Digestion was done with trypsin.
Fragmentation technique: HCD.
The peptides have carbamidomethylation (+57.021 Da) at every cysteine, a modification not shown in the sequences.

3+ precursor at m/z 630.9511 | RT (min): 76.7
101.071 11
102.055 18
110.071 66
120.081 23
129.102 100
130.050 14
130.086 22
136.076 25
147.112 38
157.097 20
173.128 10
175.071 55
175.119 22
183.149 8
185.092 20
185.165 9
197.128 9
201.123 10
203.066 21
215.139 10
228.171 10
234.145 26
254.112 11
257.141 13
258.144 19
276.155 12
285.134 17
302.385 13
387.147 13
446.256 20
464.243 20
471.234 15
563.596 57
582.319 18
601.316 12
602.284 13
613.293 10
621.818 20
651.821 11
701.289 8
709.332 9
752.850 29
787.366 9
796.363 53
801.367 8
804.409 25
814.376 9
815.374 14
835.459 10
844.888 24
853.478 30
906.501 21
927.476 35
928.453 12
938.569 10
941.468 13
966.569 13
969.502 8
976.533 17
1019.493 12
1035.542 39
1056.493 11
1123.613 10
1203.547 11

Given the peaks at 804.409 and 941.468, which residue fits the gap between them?
Delta = 137.059; match: histidine (H) (residue mass 137.059).

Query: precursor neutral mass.
1889.831 Da, found by subtracting 1.00728 from the m/z and multiplying the difference by 3.

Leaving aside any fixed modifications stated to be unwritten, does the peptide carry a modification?
No, none to report.

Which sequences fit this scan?
DSPSSDVFDHGSVDGLEK
Probability correct: 0.99

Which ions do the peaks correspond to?
imm(E) (102.055), imm(H) (110.071), imm(F) (120.081), y1-H2O (129.102), y1-NH3 (130.086), y1 (147.112), internal SP-CO (157.097), a2 (175.071), internal SP (185.092), b2 (203.066), y2-H2O (258.144), y2 (276.155), b4 (387.147), y4 (446.256), y9^2 (471.234), y16^3 (563.596), y11^2 (602.284), y12^2 (651.821), y13^2 (709.332), y14^2 (752.850), y15^2 (796.363), y8 (804.409), y16^2 (844.888), y9 (941.468), y10 (1056.493), y11 (1203.547)